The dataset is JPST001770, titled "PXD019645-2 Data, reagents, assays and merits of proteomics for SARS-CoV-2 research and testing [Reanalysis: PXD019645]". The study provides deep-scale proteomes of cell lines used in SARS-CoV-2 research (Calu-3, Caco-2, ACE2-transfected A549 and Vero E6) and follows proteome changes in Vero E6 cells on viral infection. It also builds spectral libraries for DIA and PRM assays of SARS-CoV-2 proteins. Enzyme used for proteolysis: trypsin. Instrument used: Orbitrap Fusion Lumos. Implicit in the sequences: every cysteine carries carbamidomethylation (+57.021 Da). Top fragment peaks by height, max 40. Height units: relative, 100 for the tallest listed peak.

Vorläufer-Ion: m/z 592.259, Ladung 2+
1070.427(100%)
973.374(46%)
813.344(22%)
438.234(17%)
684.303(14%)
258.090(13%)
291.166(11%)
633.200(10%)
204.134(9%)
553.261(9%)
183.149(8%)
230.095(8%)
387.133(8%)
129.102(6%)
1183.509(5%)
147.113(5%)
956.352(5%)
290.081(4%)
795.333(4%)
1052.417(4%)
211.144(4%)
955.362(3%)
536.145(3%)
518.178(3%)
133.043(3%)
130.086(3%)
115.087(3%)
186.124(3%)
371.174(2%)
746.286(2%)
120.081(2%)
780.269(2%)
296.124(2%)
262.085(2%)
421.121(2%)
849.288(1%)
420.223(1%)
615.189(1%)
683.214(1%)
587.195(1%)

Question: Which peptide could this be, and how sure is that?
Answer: LPCEMDFSGK (99%)

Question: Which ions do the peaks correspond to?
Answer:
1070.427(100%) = y9
973.374(46%) = y8
813.344(22%) = y7
438.234(17%) = y4
684.303(14%) = y6
258.090(13%) = internal PC
291.166(11%) = y3
633.200(10%) = internal PCEMD
204.134(9%) = y2
553.261(9%) = y5
183.149(8%) = a2
230.095(8%) = internal PC-28
387.133(8%) = internal PCE
129.102(6%) = y1-18
1183.509(5%) = prec
147.113(5%) = y1
956.352(5%) = y8-17
290.081(4%) = internal CE
795.333(4%) = y7-18
1052.417(4%) = y9-18
211.144(4%) = b2
955.362(3%) = y8-18
536.145(3%) = internal CEMD
518.178(3%) = none
133.043(3%) = imm C(cam)
130.086(3%) = y1-17
115.087(3%) = none
186.124(3%) = y2-18
371.174(2%) = b3
746.286(2%) = b6
120.081(2%) = imm F
780.269(2%) = internal PCEMDF
296.124(2%) = none
262.085(2%) = internal CE-28
421.121(2%) = internal CEM
849.288(1%) = none
420.223(1%) = y4-18
615.189(1%) = none
683.214(1%) = none
587.195(1%) = none

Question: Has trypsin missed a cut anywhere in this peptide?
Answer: No.